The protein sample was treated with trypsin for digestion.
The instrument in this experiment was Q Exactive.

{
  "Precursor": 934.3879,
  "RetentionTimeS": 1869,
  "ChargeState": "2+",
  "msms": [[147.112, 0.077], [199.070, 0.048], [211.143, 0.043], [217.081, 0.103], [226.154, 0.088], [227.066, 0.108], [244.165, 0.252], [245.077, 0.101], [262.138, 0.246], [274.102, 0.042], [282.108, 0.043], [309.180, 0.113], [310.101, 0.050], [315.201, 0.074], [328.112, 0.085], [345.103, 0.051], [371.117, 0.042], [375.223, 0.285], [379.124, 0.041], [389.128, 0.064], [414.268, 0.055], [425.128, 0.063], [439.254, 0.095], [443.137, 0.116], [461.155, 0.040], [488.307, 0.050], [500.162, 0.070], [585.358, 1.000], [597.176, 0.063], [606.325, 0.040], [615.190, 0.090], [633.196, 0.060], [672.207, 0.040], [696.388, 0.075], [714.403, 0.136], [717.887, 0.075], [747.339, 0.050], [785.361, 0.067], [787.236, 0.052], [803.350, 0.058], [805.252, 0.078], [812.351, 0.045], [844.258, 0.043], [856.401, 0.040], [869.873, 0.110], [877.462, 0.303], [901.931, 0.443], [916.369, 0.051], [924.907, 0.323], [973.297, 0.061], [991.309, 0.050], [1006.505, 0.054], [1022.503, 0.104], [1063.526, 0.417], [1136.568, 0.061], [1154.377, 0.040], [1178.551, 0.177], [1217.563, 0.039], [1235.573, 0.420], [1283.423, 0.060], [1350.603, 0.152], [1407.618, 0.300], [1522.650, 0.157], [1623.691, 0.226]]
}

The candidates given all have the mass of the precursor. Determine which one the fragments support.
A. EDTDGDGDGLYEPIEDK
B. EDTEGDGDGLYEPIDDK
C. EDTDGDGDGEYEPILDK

Candidate C: EDTDGDGDGEYEPILDK.

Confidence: very strong, 99%
Fragment ions:
m/z 147.112: y1
m/z 262.138: y2
m/z 375.223: y3
m/z 488.307: y4
m/z 585.358: y5
m/z 714.403: y6
m/z 877.462: y7
m/z 1006.505: y8
m/z 1063.526: y9
m/z 1178.551: y10
m/z 1235.573: y11
m/z 1350.603: y12
m/z 1407.618: y13
m/z 1522.650: y14
m/z 1623.691: y15
m/z 812.351: y15++
m/z 869.873: y16++
m/z 245.077: b2
m/z 461.155: b4
m/z 633.196: b6
m/z 805.252: b8
m/z 991.309: b10
m/z 1154.377: b11
m/z 1283.423: b12
m/z 696.388: y6-H2O
m/z 1217.563: y11-H2O
m/z 803.350: y15-H2O++
m/z 227.066: b2-H2O
m/z 328.112: b3-H2O
m/z 443.137: b4-H2O
m/z 500.162: b5-H2O
m/z 615.190: b6-H2O
m/z 672.207: b7-H2O
m/z 787.236: b8-H2O
m/z 844.258: b9-H2O
m/z 973.297: b10-H2O
m/z 217.081: a2
m/z 211.143: int(PI)
m/z 274.102: int(TDG)
m/z 345.103: int(DGDG)
m/z 389.128: int(DTDG)
m/z 439.254: int(PILD)